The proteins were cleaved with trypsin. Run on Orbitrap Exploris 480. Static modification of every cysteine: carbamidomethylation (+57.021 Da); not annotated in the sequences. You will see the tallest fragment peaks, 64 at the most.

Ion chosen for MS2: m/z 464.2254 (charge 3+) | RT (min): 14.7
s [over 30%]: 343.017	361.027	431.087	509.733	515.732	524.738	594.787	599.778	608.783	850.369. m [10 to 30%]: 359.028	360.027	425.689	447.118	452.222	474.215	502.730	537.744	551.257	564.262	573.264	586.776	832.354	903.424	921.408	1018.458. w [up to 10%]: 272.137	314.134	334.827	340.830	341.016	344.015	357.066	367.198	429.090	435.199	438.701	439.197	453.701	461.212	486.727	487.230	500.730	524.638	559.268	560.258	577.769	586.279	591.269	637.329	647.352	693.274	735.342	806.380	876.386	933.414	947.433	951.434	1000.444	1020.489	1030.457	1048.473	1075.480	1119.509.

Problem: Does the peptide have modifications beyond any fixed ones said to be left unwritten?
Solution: No reportable modification.

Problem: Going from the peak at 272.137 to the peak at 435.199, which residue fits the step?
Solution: The difference is 163.062, which corresponds to tyrosine (Y), residue mass 163.063.

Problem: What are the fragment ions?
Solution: 272.137 (b2), 314.134 (internal DPT), 367.198 (internal PTPA), 425.689 (b7 2+), 435.199 (b3), 474.215 (b8 2+), 515.732 (b9-H2O 2+), 524.738 (b9 2+), 564.262 (b10-H2O 2+), 573.264 (b10 2+), 599.778 (b11-H2O 2+), 608.783 (b11 2+), 735.342 (b6), 832.354 (b7-H2O), 850.369 (b7), 1030.457 (b9-H2O), 1048.473 (b9)

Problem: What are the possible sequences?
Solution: RDYKGDDPTPAVG
Match confidence: 99%
Also possible: nothing close

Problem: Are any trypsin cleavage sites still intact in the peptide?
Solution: 2, C-terminal to R1 and K4.